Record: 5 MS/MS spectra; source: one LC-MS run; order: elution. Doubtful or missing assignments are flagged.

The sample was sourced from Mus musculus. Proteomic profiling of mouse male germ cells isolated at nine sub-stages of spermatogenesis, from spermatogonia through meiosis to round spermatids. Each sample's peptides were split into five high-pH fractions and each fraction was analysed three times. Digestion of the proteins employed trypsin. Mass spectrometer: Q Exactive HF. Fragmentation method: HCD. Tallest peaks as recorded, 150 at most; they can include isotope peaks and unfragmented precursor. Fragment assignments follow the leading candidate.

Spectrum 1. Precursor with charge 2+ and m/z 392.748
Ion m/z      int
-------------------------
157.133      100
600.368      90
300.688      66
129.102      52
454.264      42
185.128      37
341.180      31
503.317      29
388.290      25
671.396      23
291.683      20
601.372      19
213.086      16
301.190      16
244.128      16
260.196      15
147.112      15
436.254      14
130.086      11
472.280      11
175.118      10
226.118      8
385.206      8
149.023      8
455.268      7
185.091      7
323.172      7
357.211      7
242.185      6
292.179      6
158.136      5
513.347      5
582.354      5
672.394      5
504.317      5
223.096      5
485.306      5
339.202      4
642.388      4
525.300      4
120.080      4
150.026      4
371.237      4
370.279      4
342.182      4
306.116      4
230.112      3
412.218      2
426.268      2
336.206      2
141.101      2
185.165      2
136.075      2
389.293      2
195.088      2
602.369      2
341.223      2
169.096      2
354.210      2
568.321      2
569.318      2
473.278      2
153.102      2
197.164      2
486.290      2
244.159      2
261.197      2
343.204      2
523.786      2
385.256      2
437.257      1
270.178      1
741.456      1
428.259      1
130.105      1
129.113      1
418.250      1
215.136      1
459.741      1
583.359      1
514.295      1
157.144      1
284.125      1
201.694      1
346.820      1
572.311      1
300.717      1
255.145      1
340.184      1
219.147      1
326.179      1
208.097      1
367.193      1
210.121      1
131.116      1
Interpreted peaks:
mz,ion
157.133,a_2
600.368,y_5
300.688,y_5²⁺
129.102,y_1-H2O
454.264,internal PDKL
185.128,b_2
341.180,internal PDK
503.317,y_4
388.290,y_3
291.683,y_5-H2O²⁺
601.372,y_5+i
213.086,internal PD
301.190,y_5²⁺+i
244.128,internal DK
260.196,y_2
147.112,y_1
130.086,y_1-NH3
455.268,internal PDKL+i
185.091,internal PD-CO
357.211,internal DKL
242.185,y_2-H2O
158.136,a_2+i
582.354,y_5-H2O
504.317,y_4+i
485.306,y_4-H2O
525.300,b_5
370.279,y_3-H2O
342.182,internal PDK+i
412.218,internal APDK
336.206,y_6²⁺
141.101,internal AP-CO
389.293,y_3+i
169.096,internal AP
486.290,y_4-NH3
261.197,y_2+i
130.105,y_1-H2O+i
583.359,y_5-H2O+i
284.125,internal APD
Top hit: LAPDKLK (confident, 98%)
PTMs: none | Intensity explained: 78% | Bond coverage: 6 of 6 | Taxon: Mus musculus | Measured neutral mass: 783.481 Da

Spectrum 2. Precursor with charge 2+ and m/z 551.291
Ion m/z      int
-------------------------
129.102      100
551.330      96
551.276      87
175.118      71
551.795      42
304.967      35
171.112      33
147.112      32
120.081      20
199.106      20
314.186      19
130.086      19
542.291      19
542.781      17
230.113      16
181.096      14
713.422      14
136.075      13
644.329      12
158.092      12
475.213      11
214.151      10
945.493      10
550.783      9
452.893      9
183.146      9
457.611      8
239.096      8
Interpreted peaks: none made
Top hit: unassigned
Measured neutral mass: 1100.567 Da

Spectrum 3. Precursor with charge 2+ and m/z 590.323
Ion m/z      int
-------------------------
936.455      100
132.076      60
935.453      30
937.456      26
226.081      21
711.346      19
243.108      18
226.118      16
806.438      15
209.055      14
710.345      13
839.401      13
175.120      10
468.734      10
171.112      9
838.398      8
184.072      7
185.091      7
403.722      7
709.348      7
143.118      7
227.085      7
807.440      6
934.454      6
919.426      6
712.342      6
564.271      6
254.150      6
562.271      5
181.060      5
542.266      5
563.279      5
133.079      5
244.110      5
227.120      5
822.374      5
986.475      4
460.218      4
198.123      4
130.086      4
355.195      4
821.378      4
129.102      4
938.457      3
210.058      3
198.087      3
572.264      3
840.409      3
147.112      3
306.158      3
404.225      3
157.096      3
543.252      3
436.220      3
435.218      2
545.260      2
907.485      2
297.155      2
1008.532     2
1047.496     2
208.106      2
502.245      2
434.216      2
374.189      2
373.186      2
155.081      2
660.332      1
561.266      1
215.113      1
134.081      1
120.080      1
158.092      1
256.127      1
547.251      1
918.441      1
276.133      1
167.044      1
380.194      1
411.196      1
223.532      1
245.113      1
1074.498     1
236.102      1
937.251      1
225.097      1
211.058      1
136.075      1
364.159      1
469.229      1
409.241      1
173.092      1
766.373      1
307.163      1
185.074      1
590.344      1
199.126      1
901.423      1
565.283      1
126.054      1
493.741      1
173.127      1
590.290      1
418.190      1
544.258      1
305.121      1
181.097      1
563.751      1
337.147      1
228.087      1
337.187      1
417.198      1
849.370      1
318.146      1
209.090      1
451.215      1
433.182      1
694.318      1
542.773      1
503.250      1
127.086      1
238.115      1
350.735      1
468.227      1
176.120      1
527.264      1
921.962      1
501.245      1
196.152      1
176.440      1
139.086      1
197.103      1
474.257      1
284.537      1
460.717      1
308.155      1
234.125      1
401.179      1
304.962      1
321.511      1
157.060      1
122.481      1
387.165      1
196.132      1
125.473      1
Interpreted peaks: none made
Top hit: no confident match
Measured neutral mass: 1178.631 Da

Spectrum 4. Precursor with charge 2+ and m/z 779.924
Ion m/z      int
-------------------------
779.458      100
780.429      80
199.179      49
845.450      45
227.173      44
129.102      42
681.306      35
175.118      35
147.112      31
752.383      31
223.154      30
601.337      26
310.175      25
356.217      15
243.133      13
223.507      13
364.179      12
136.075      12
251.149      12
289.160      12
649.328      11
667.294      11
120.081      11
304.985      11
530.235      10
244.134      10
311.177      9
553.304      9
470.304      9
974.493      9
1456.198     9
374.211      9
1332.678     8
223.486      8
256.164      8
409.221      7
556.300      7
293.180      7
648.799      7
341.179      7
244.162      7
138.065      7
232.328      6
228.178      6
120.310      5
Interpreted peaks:
mz,ion
199.179,a_2
845.450,y_7
227.173,b_2
129.102,y_1-H2O
147.112,y_1
649.328,y_5
974.493,y_8
1332.678,y_12
228.178,b_2+i
Top hit: LLTGSLEPVKENMK (leaning, 80%)
Measured neutral mass: 1557.833 Da

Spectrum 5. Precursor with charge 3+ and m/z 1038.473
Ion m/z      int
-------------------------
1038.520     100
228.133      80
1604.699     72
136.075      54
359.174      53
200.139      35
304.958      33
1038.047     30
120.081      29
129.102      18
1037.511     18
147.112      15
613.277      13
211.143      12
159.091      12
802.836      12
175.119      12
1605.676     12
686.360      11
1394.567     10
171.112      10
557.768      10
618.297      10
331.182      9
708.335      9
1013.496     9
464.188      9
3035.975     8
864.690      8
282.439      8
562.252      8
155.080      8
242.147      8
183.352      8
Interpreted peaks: none made
Top hit: unknown
Measured neutral mass: 3112.397 Da